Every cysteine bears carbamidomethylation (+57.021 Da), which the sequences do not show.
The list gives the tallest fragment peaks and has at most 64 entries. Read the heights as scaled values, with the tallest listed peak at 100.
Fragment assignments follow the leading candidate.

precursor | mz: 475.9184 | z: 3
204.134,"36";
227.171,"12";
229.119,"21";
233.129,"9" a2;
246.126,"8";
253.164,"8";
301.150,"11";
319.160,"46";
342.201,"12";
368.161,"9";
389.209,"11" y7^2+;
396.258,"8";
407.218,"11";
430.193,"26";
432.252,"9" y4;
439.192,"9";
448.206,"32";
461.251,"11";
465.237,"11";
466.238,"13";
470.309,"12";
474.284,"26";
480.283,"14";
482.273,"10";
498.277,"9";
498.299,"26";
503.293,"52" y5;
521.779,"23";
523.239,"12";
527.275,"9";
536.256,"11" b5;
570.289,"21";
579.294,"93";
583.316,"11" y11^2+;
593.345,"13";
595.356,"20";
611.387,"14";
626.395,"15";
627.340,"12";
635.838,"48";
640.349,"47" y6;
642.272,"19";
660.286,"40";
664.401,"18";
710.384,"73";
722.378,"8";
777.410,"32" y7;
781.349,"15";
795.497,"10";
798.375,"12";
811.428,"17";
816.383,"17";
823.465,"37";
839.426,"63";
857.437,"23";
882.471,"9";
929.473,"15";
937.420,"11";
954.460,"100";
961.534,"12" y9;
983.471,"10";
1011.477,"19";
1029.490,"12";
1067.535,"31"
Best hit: PYGFAIHHAGLSR
Match confidence: probable, 90%
Alternatives: -
PTMs: none; Elemental formula: C66H96N20O16; Theoretical neutral mass: 1424.7313 Da; Backbone bonds with an ion: 7 of 12; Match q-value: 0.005; Measured neutral mass: 1424.733 Da

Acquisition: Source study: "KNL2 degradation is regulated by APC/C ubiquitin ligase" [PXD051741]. The sample was sourced from Arabidopsis thaliana. The digest was prepared with trypsin. These spectra were measured on maXis.